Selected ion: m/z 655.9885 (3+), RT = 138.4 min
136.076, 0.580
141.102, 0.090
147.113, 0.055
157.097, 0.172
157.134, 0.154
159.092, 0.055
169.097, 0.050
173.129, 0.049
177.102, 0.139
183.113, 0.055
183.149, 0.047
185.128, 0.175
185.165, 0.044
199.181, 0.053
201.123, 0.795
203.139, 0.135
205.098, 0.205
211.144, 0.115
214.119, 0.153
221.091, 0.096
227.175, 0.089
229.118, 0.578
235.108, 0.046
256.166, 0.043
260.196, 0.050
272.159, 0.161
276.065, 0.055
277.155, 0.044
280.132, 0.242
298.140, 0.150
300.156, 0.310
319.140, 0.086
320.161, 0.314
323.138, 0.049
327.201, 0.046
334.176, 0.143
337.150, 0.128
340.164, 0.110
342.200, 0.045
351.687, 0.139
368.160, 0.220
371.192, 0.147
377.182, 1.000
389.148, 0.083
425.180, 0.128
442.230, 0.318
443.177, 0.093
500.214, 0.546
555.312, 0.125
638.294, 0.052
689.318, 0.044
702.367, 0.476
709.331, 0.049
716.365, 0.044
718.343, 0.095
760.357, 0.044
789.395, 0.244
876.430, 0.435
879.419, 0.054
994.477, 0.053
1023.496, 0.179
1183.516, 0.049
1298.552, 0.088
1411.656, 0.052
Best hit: DLAAAILDC(+57.02)FSSPSEEIK 0.99
Mods: carbamidomethylation on C9; Calculated monoisotopic mass: 1964.9401 Da; Mass error: +1.8 ppm; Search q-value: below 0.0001; Organism: Nematostella vectensis
Fragment ions: 147.113 is y1, 201.123 is a2, 214.119 is int AAA, 229.118 is b2, 256.166 is int LAA, 260.196 is y2, 272.159 is a3, 300.156 is b3, 327.201 is int LAAA, 342.200 is int ILD, 351.687 is y6^2, 371.192 is b4, 389.148 is int LDC(+57.02), 442.230 is b5, 443.177 is int PSEE, 555.312 is b6, 702.367 is y6, 789.395 is y7, 876.430 is y8, 1023.496 is y9, 1183.516 is y10, 1298.552 is y11

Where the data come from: Taxonomy: Nematostella vectensis. Enzymatic digestion was performed using trypsin. Mass spectrometer: Q Exactive. Fragmentation method: HCD.